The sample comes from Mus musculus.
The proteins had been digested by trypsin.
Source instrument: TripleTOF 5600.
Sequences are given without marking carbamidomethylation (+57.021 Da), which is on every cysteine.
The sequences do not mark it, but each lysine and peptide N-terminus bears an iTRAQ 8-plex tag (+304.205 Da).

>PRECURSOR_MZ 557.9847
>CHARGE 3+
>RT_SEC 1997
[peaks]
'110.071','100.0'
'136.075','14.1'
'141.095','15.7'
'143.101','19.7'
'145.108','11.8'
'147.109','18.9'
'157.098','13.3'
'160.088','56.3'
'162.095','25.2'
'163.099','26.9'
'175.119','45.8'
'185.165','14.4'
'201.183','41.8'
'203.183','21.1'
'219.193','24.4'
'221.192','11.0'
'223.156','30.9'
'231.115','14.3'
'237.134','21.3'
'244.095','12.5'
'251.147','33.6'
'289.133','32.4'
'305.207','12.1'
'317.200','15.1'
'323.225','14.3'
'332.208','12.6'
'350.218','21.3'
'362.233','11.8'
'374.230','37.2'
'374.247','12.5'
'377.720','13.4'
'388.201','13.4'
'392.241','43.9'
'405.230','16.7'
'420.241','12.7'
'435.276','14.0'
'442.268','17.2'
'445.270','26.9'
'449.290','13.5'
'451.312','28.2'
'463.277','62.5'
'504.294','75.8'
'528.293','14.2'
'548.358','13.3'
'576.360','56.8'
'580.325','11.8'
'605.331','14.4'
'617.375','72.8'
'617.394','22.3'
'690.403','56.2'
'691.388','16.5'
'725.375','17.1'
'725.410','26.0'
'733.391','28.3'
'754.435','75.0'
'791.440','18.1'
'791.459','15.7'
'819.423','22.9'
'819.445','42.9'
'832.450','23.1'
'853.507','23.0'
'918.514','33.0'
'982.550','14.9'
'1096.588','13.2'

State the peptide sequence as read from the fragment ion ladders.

For precursor m/z 557.9847 and charge 3+: neutral mass 1670.932 Da.

y series, reading in from the C-terminus, initial value water plus a proton (19.018):
y1 175.119: +156.101 = R
y3 405.230: +230.111 = a gap (could be M + V, in either order)
y4 504.294: +99.064 = V
y5 617.375: +113.081 = L/I
y6 754.435: +137.060 = H
y7 853.507: +99.072 = V
y8 982.550: +129.043 = E
y9 1096.588: +114.038 = N
Last y ion to MH+: 575.35 = a gap (could be D + R, after taking off the terminal +304.21, in either order)

Series: b; read from: N-terminus; start: a proton (1.007):
b1 392.241: +391.234 = S with the terminal +304.21
b2 463.277: +71.036 = A
b3 576.360: +113.083 = L/I
b4 690.403: +114.043 = N
b5 819.445: +129.042 = E
b6 918.514: +99.069 = V

So far the sequence reads SALNEVHLV[230.111]R, with masses in place of the unread parts. L is written for L/I.

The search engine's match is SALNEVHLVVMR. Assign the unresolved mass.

230.111 Da is VM, whose residues add up to 230.109.
Calculated mass 1670.944 Da; observed 1670.932 Da.

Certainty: 99%
Annotation:
mz,ion
110.07,imm H
504.29,y4
754.44,y6
617.38,y5
463.28,b2
576.36,b3
690.40,b4
175.12,y1
392.24,b1
819.45,b5
251.15,int HL
918.51,b6
289.13,y2-17
223.16,int HL-28
445.27,b2-18
853.51,y7
237.13,int VH
350.22,int VHL
405.23,y3
982.55,y8
605.33,y10^2
231.12,int VM
528.29,b7^2
435.28,a2
377.72,y6^2
388.20,y3-17
548.36,a3
1096.59,y9